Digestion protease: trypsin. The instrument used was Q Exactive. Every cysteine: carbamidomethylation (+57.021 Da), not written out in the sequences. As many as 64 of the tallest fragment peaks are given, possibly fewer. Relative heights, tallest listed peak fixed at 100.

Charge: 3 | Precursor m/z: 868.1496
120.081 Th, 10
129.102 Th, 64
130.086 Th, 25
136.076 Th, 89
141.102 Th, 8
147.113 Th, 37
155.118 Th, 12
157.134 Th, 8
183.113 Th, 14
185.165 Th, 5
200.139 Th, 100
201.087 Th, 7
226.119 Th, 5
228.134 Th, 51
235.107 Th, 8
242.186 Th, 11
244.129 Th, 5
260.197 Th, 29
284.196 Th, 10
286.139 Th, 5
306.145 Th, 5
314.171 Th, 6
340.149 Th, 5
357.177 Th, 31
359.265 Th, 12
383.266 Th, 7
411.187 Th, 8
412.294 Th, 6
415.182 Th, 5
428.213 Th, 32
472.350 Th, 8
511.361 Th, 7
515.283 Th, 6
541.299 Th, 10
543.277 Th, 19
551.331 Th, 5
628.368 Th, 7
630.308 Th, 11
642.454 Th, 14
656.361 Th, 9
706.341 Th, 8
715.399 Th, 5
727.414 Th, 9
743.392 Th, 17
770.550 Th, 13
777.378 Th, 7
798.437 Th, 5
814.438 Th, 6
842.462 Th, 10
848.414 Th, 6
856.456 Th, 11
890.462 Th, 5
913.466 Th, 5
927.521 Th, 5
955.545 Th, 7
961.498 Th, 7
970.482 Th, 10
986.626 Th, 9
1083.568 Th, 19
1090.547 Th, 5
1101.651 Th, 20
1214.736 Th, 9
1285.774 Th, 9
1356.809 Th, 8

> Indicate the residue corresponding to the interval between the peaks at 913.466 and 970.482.
Between the peaks lies a gap of 57.016, matching glycine (G), for which the residue mass is 57.021.

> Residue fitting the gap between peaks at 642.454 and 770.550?
Spacing 128.096 -> lysine (K), residue mass 128.095.

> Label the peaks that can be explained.
147.113 (y1 +K); 260.197 (y2 +L); 359.265 (y3 +V); 472.350 (y4 +I); 642.454 (y6 +GL); 770.550 (y7 +K); 986.626 (y9 +TD); 1101.651 (y10 +D); 551.331 (y10++); 1214.736 (y11 +I); 1285.774 (y12 +A); 1356.809 (y13 +A); 228.134 (b2 +NI); 357.177 (b3 +E); 428.213 (b4 +A); 541.299 (b5 +L); 798.437 (b7 +KE); 913.466 (b8 +D); 970.482 (b9 +G); 1083.568 (b10 +L); 129.102 (y1-H2O); 130.086 (y1-NH3); 242.186 (y2-H2O); 340.149 (b3-NH3); 411.187 (b4-NH3); 200.139 (a2); 201.087 (int(EA)); 235.107 (int(YA)); 244.129 (int(DK)); 284.196 (int(GLI)); 286.139 (int(DGL)); 306.145 (int(YAA)); 314.171 (int(IEA)); 383.266 (int(GLIV)); 412.294 (int(KGLI)); 415.182 (int(EDGL)); 136.076 (Imm-Y)

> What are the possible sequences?
NIEALKEDGLYAAIDTDKGLIVLK
Estimated confidence: confident, 99%
Also possible: none close

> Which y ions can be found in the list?
y1, y2, y3, y4, y6, y7, y9, y10, y11, y12 and y13.